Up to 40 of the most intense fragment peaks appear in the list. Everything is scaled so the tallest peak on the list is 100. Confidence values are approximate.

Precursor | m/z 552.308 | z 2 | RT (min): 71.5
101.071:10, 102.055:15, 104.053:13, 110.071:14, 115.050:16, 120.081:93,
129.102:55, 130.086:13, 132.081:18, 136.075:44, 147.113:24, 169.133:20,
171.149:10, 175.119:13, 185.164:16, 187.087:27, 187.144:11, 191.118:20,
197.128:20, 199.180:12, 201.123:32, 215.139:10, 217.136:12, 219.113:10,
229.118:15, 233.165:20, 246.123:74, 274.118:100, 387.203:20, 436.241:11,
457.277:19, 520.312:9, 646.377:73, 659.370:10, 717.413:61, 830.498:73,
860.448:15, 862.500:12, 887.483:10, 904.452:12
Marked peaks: y1-18 129.102; y1-17 130.086; y1 147.113; int LT-28 187.144; int LT-18 197.128; int LT 215.139; a2 246.123; b2 274.118; b3 387.203; y4 436.241; y6 646.377; y7 717.413; y8 830.498
Leading candidate: SWLAPLTTSK
Match probability: 0.99
Formula: C51H82N12O15; Share of listed intensity explained: 51%; Backbone bonds with an ion: 5 of 9; Neutral mass: 1102.601 Da

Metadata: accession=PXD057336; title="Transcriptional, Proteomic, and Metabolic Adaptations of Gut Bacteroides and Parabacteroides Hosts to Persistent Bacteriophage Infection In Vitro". Proteins were proteolysed with trypsin. Setup: Orbitrap Exploris 480, HCD.